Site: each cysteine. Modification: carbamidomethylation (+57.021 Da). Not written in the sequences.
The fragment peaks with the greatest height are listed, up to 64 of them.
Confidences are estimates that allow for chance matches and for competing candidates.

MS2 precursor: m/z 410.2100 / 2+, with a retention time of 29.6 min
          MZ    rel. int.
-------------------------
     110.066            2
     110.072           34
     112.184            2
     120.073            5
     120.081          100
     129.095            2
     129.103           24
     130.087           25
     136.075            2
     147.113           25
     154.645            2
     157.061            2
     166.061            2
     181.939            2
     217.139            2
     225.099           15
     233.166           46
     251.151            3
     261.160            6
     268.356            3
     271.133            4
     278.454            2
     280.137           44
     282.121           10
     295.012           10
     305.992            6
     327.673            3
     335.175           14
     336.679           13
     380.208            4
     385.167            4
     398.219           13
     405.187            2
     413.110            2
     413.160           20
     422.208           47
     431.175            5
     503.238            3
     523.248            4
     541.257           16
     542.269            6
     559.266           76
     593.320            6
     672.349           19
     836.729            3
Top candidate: FLHSGMK
Probability: 90%
Mods: none | Share of listed intensity explained: 89% | Protein's organism: Homo sapiens | Precursor neutral mass: 818.405 Da | Order not shown by the fragments: none
Peaks accounted for:
imm H: 110.07
imm F: 120.08
y1-H2O: 129.10
y1-NH3: 130.09
y1: 147.11
internal HS: 225.10
a2: 233.17
internal LH: 251.15
b2: 261.16
y5-H2O++: 271.13
y5++: 280.14
internal HSG: 282.12
y6-H2O++: 327.67
y3: 335.18
y6++: 336.68
b3-H2O: 380.21
b3: 398.22
internal HSGM: 413.16
y4: 422.21
y5-H2O: 541.26
b5: 542.27
y5: 559.27
y6: 672.35

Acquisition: Taxonomy: Homo sapiens. Tandem mass spectra were obtained by HCD.